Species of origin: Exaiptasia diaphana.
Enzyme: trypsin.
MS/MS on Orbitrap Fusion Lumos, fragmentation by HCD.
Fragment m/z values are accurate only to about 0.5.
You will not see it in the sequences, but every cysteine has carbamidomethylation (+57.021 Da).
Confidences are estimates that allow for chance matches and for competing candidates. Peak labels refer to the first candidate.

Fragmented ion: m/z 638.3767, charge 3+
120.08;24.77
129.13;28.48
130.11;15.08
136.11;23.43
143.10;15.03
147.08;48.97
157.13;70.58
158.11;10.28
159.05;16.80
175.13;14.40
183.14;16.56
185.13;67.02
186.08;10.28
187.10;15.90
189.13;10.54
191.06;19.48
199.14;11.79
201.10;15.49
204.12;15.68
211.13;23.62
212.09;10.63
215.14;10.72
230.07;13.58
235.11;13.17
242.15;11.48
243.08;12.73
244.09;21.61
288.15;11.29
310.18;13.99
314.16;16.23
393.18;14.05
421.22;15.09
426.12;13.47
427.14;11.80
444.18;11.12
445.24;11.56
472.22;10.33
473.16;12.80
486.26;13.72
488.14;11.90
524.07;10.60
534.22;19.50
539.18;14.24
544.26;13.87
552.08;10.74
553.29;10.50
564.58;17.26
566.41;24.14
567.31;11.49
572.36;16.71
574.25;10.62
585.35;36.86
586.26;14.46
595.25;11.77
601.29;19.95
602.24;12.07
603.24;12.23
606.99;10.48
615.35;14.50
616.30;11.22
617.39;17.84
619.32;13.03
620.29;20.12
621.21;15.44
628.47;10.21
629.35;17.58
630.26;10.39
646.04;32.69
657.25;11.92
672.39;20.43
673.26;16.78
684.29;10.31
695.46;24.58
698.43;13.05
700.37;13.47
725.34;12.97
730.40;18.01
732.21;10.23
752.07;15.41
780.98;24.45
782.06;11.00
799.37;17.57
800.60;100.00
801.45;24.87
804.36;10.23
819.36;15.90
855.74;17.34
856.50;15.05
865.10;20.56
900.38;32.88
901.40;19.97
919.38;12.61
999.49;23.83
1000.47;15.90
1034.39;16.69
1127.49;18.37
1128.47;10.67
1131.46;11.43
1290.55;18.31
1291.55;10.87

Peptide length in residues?
The peptide is 17 residues long.

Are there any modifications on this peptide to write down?
No, none to report.

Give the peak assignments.
147.08 = y1 +K | 244.09 = y2 +P | 486.26 = y4 +NK | 585.35 = y5 +V | 698.43 = y6 +L | 799.37 = y7 +T | 900.38 = y8 +T | 999.49 = y9 +V | 1127.49 = y10 +Q | 564.58 = y10(2+) | 1290.55 = y11 +Y | 646.04 = y11(2+) | 695.46 = y12(2+) +V | 752.07 = y13(2+) +L | 800.60 = y14(2+) +P | 865.10 = y15(2+) +E | 185.13 = b2 +AL | 314.16 = b3 +E | 393.18 = b4-H2O | 157.13 = a2 | 136.11 = imm(Y) | 586.26 = y5 isotope | 901.40 = y8 isotope | 1000.47 = y9 isotope | 1128.47 = y10 isotope | 1291.55 = y11 isotope

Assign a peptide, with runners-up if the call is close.
1. ALEPLVYQVTTLVNKPK (99%)

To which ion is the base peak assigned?
For m/z 800.60, the assignment is y14(2+): the last 14 residues (PLVYQVTTLVNKPK), charge 2+.

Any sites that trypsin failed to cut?
Count: 0.

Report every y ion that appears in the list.
y1, y2, y4, y5, y6, y7, y8, y9, y10, y11, y12, y13, y14 and y15.

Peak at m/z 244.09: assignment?
For m/z 244.09, the assignment is y2: the last 2 residues (PK), charge 1+.